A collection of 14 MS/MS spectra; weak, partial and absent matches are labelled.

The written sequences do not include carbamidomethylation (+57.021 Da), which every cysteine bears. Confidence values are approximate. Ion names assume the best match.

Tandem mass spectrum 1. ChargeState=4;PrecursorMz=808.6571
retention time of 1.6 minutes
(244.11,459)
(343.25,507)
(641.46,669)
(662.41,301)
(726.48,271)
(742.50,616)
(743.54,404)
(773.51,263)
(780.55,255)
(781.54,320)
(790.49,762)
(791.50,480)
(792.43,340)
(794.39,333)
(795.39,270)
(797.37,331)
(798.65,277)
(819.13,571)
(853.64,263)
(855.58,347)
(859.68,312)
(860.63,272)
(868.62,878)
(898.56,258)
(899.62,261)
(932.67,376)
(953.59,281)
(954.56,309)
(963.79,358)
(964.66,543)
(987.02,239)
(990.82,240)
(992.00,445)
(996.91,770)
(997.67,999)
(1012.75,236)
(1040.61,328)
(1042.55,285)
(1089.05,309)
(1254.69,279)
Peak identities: y(2) +PK (244.11), y(3) +V (343.25), y(6) +GQI (641.46), y(7) +T (742.50), y(8) +L (855.58), y(10) +NA (1040.61), y(16)^2 (798.65), b(7) (662.41), b(8) +Q (790.49), b(13)^2 (726.48), b(15)^2 +NA (819.13), b(16)^2 +V (868.62), b(18)^2 +GA (932.67), b(19)^2 +Q (996.91), b(8) M+1 (791.50)
Top candidate: HIGPDAAQQQEM[Dioxidation]LNAVGAQSLNALTGQIVPK
P(correct): 0.35

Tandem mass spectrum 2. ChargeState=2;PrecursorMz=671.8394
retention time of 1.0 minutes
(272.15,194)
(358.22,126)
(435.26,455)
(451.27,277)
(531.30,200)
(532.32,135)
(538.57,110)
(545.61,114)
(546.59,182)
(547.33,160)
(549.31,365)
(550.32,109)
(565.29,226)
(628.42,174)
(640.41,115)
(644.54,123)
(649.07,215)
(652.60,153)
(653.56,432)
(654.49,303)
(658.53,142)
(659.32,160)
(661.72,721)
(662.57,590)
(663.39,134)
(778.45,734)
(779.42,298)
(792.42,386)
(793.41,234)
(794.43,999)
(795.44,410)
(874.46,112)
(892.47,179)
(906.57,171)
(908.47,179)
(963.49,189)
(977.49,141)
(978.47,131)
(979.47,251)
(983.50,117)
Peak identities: -
Top candidate: not identified

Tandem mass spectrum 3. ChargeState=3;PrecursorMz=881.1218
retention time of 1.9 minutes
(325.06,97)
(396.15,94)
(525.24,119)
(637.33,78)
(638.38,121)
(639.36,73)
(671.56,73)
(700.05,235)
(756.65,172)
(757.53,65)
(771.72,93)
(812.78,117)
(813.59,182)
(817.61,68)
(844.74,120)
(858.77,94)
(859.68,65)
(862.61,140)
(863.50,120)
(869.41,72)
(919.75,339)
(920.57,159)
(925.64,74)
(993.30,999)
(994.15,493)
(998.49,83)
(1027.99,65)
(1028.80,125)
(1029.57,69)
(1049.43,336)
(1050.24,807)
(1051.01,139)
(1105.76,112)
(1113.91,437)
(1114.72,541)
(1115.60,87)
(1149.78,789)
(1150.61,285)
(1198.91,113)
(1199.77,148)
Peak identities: y(12)^2 (671.56), y(13)^2 +G (700.05), y(14)^2 +L (756.65), y(15)^2 +L (812.78), y(16)^2 +V (862.61), y(17)^2 +N (919.75), y(18)^2 +F (993.30), y(19)^2 +L (1049.43), y(20)^2 +Q (1113.91), y(22)^2 +VA (1198.91), b(5)-H2O (525.24), b(6)-H2O (638.38), b(9)-H2O (998.49)
Top candidate: EDVAQLFNVLLGDSHGLNIETLDK with an M+1 precursor
P(correct): 0.60
Other contenders: EDVAQLFNVLLGDSHGLN[Deamidated]IETLDK (confidence 0.20); EDVAQLFN[Deamidated]VLLGDSHGLNIETLDK (confidence 0.05)
Deamidation and a 13C precursor both add about 1 Da.

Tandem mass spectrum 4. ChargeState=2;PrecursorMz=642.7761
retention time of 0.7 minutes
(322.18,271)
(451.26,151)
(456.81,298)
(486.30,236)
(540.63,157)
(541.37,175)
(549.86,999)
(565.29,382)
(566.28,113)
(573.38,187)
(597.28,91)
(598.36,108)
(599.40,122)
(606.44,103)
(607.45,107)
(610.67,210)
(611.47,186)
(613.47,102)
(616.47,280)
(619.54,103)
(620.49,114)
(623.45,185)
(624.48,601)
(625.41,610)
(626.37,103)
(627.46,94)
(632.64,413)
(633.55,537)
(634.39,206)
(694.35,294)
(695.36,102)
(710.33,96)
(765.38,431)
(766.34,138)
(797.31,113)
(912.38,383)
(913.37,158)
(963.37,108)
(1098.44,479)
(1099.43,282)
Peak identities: y(2) +FR (322.18), y(3) +Q[Deamidated] (451.26), y(4) +N (565.29), y(5) +E (694.35), y(6) +A (765.38), y(7) +M[Oxidation] (912.38), y(7)^2 (456.81), y(9) +GE (1098.44), y(9)^2 (549.86), y(10)^2 +V (599.40), b(9) (963.37), prec-H2O^2 (633.55), y(4) M+1 (566.28), y(5) M+1 (695.36), y(6) M+1 (766.34), y(7) M+1 (913.37), y(9) M+1 (1099.43)
Top candidate: SVGEM[Oxidation]AENQ[Deamidated]FR
P(correct): 0.90
Other contenders: SVGEM[Oxidation]AEN[Deamidated]QFR (confidence 0.10)
Same sequence; the site is what is uncertain.

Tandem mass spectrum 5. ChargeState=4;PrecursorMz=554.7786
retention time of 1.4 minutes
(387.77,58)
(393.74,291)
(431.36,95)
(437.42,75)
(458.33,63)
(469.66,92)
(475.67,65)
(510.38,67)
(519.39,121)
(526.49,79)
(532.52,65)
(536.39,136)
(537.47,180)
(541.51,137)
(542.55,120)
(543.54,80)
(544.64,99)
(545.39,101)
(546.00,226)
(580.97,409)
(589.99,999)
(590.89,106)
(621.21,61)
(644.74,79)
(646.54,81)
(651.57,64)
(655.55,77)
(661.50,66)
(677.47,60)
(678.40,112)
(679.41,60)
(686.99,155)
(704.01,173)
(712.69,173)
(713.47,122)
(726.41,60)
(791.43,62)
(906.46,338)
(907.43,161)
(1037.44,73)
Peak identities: y(10)^2 (541.51), y(11)^2 +P (589.99), y(11)^3 (393.74), y(12)^2 +M (655.55), y(12)^3 (437.42), y(13)^2 +D (712.69), b(4) (458.33), b(5) +Y (621.21), b(6) +G (678.40), b(7) +I (791.43), b(8) +D (906.46), b(9) +M (1037.44), b(9)^2 (519.39), y(12)-H2O^2 (646.54), y(13)-H2O^2 (704.01), y(11)-H2O^2 or y(16)-H2O^3 (580.97), b(6) M+1 (679.41), b(8) M+1 (907.43)
Top candidate: FPNVYGIDMPTANELIAHGR with an M+1 precursor
P(correct): 0.90

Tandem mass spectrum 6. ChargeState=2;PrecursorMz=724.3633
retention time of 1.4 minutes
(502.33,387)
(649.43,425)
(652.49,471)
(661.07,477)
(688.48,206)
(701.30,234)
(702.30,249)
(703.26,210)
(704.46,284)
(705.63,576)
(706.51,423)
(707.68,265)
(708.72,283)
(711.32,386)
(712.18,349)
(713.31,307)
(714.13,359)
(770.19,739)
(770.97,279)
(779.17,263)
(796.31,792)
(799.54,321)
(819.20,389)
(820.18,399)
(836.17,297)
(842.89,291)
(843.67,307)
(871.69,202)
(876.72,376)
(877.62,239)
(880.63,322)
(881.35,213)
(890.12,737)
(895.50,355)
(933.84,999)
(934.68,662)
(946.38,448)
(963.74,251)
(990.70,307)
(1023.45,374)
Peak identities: y(4) (502.33), y(5) +F (649.43), y(6) +F (796.31), y(7) +V (895.50), y(8) +Q (1023.45), b(6) (652.49), b(7) +F (799.54)
Top candidate: [Delta:H(2)C(2)]-EGIVQVFFDPDR
P(correct): 0.35

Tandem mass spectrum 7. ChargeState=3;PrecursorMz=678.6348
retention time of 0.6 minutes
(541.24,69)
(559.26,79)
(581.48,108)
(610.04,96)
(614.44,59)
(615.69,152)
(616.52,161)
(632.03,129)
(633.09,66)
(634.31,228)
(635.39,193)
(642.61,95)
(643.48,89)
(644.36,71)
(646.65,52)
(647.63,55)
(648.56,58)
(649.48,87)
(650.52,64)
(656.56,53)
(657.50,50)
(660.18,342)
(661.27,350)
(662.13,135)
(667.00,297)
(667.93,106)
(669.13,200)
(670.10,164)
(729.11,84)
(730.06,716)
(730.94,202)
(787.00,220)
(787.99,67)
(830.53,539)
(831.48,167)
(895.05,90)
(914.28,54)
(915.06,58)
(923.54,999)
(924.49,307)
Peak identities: y(5) (614.44), y(10)^2 (581.48), y(11)^2 +T (632.03), y(13)^2 +PV (730.06), y(14)^2 +N (787.00), y(15)^2 +S (830.53), y(16)^2 +E (895.05), y(17)^2 +G (923.54), b(6)-NH3 (559.26)
Top candidate: GMGESNPVTGNTCDN[Deamidated]VKPR
P(correct): 0.80
Other contenders: GMGESNPVTGN[Deamidated]TCDNVKPR (confidence 0.15)
Same sequence; the site is what is uncertain.

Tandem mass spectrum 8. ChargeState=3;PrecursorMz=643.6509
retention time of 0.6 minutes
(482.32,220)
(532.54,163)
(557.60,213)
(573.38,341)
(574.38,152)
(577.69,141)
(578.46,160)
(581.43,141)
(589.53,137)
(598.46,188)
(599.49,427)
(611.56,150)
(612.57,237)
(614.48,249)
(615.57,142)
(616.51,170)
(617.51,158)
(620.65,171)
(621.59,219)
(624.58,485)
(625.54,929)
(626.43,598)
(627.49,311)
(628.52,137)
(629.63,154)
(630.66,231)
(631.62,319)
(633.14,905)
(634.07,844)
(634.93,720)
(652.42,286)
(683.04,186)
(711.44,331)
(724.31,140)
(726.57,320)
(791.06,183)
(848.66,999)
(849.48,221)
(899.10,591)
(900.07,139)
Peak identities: y(4) (482.32), y(5) +V (581.43), y(6) +A (652.42), y(10)^2 (532.54), y(13)^2 +GED (683.04), y(14)^2 +S (726.57), y(15)^2 +E (791.06), y(16)^2 +D (848.66), y(17)^2 +T (899.10), b(11)^2 (589.53)
Top candidate: MTDESGEDAKLVAVPHTK with an M+1 precursor
P(correct): 0.99

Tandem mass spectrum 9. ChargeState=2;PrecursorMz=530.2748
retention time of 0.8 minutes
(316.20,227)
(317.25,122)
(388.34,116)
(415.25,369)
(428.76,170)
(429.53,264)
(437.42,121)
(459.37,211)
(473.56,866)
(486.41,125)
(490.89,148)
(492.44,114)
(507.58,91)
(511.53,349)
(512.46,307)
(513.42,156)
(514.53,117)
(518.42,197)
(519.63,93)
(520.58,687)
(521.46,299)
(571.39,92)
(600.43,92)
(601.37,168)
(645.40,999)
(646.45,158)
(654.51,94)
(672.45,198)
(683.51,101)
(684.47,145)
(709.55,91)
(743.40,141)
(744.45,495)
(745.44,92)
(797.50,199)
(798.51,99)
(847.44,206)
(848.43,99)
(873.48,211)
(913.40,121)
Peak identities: y(3) +GLK (317.25), y(4) +A (388.34), y(5) +A (459.37), y(6) +W (645.40), y(7) +V (744.45), y(8) +E (873.48), y(8)^2 (437.42), b(3) +N[Deamidated]AE (316.20), b(4) +V (415.25), b(5) +W (601.37), b(6) +A (672.45), b(7) +A (743.40), b(9) +GL (913.40), y(6) M+1 (646.45), y(7) M+1 (745.44)
Top candidate: N[Deamidated]AEVWAAGLK
P(correct): 0.98

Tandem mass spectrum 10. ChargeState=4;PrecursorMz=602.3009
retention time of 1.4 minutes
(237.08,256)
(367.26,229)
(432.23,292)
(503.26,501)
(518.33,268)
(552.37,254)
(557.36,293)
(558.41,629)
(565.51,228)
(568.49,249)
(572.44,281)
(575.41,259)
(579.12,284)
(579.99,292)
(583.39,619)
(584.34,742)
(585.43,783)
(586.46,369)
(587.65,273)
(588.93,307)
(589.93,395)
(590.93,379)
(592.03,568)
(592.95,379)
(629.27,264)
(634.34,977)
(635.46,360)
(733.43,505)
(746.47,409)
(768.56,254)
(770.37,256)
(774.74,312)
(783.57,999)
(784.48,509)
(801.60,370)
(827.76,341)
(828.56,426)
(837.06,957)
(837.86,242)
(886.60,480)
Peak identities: y(4) (432.23), y(5) +A (503.26), y(6) +M (634.34), y(7) +V (733.43), y(7)^2 (367.26), y(14)^2 (746.47), y(15)^2 +G (774.74), b(5) (629.27), b(14)^2 (801.60), b(15)^2 +A (837.06), b(16)^2 +V (886.60), y(11)-H2O^2 (568.49), b(2)-NH3 (237.08), y(6) M+1 (635.46)
Top candidate: RPDLM[Oxidation]IDGPLQYDAAVMADVAK with an M+1 precursor
P(correct): 0.70
Other contenders: RP[Oxidation]DLMIDGPLQYDAAVMADVAK with an M+1 precursor (confidence 0.15)
Same sequence; the site is what is uncertain.

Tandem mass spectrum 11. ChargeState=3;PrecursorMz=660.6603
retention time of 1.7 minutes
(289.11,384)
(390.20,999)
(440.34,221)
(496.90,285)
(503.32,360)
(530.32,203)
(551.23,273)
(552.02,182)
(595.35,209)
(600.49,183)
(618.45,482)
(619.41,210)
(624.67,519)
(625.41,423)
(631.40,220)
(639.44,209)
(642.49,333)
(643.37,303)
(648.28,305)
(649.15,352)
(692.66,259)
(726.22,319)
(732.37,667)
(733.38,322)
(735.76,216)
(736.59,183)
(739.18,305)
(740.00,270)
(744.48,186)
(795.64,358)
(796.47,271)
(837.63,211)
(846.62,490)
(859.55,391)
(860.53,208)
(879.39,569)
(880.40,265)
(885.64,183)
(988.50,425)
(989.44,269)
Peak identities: y(3) +GGR (289.11), y(4) +T (390.20), y(5) +I (503.32), y(6) +D (618.45), y(7) +N (732.37), y(8) +M[Oxidation] (879.39), y(8)^2 (440.34), y(9)^2 +L (496.90), y(13)^2 (726.22), y(16)^2 +VGY (885.64), b(5) (530.32), b(6) +T (631.40), b(7) +L (744.48), b(8) +D (859.55), b(9) +E (988.50), b(10)^2 +L (551.23), b(11)^2 +M[Oxidation] (624.67), b(13)^2 +ND (739.18), b(15)^2 +IT (846.62), b(15)-H2O^2 (837.63), y(6) M+1 (619.41), y(7) M+1 (733.38), b(8) M+1 (860.53), y(8) M+1 (880.40), b(9) M+1 (989.44)
Top candidate: [Delta:H(2)C(2)]-LAVGYTLDELM[Oxidation]NDITGGR
P(correct): 0.80

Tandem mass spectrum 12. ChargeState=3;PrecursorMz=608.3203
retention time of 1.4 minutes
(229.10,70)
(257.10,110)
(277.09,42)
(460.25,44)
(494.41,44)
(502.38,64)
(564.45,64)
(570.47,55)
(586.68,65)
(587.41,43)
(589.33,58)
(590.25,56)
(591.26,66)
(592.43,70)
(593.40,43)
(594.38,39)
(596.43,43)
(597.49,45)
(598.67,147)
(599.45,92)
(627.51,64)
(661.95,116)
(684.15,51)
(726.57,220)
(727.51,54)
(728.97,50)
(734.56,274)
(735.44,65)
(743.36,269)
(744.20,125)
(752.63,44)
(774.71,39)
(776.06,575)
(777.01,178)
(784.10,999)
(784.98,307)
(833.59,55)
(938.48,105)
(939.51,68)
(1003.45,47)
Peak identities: y(4) (460.25), y(9) (1003.45), y(9)^2 (502.38), y(11)^2 +IH (627.51), y(12)^2 +L (684.15), y(13)^2 +T (734.56), y(14)^2 +V (784.10), y(15)^2 +V (833.59), b(2) +[Delta:H(2)C(2)]-MV (257.10), b(5) +VTL (570.47)
Top candidate: [Delta:H(2)C(2)]-MVVTLIHPIAM[Oxidation]DDGLR
P(correct): 0.25
Other contenders: [Delta:H(2)C(2)]-MVVTLIHP[Oxidation]IAMDDGLR (confidence 0.10)
Same sequence; the site is what is uncertain.

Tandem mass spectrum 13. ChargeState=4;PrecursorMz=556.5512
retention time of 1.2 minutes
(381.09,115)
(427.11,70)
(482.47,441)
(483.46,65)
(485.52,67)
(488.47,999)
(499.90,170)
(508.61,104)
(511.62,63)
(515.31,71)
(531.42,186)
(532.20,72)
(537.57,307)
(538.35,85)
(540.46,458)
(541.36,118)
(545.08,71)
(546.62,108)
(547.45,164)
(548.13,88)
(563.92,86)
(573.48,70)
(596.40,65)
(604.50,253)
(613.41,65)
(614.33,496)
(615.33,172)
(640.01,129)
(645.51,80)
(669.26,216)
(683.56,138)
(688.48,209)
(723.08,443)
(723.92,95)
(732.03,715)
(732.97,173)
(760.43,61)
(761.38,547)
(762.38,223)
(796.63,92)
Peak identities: y(11)^2 (540.46), y(12)^2 +Q (604.50), y(13)^2 +A (640.01), y(14)^2 +S (683.56), y(15)^2 +P (732.03), y(15)^3 (488.47), y(16)^3 +F (537.57), b(5) (515.31), b(6) +V (614.33), b(7) +F (761.38), b(6)-H2O (596.40), b(11)-H2O^2 (563.92), b(6) M+1 (615.33), b(7) M+1 (762.38)
Top candidate: KLN[Deamidated]SAVFPSAQGGPLMHVIAGK
P(correct): 0.80

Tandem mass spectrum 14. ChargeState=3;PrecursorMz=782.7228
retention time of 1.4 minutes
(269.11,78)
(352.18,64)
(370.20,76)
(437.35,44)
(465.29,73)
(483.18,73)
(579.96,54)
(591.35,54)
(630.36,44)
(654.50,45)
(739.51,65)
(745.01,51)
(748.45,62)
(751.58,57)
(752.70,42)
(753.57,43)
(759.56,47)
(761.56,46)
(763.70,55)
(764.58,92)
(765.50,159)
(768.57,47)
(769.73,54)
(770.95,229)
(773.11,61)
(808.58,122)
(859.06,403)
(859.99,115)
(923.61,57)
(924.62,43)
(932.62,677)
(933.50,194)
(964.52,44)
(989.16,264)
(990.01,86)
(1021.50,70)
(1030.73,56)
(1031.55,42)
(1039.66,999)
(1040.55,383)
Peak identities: y(5) (591.35), y(8) +PYI (964.52), y(9) +G (1021.50), y(10)^2 +H (579.96), y(13)^2 +DLD (751.58), y(14)^2 +N (808.58), y(15)^2 +T (859.06), y(16)^2 +F (932.62), y(17)^2 +L (989.16), y(18)^2 +T (1039.66), b(2) +[Delta:H(2)C(2)]-IE (269.11), b(3) +T (370.20), b(4) +L (483.18), b(5) +F (630.36), b(3)-H2O (352.18), b(4)-H2O (465.29)
Top candidate: [Delta:H(2)C(2)]-IETLFTNDLDHGPYISETVR
P(correct): 0.85

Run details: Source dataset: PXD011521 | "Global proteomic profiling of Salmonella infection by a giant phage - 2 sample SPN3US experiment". The peptides result from digestion with trypsin. Instrument | LTQ Orbitrap Velos. Low-resolution MS/MS; allow 0.5 m/z on fragment masses.